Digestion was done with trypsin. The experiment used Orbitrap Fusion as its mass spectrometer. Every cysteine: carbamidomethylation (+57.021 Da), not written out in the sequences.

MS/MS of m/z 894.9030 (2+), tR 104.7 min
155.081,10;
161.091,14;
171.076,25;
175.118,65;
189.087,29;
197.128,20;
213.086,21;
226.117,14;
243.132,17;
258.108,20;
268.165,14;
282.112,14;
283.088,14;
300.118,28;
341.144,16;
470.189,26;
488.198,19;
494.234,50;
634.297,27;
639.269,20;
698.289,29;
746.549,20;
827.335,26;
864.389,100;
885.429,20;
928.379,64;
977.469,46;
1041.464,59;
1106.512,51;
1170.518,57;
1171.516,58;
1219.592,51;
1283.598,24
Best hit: STSTELEITEGM[Oxidation]GFDR
Assignment confidence: almost certain
Modified residues: oxidation on M12
Error: +1.7 ppm
Matched intensity: 68%
Backbone bonds with an ion: 9 of 15
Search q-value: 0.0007
Neutral mass: 1787.791 Da
Order taken from the database: S1-T2, S3-E5, G11-M12, G13-D15
Annotation: 175.118 [y1], 928.379 [y8], 1041.464 [y9], 1171.516 [y10+i], 1170.518 [y10], 1219.592 [y11-CH4SO], 1106.512 [y10-CH4SO], 494.234 [y4], 977.469 [y9-CH4SO], 698.289 [y6], 189.087 [b2], 634.297 [y6-CH4SO], 827.335 [y7], 171.076 [b2-H2O], 1283.598 [y11], 258.108 [b3-H2O], 488.198 [b5-H2O], 243.132 [int(EL)], 161.091 [a2]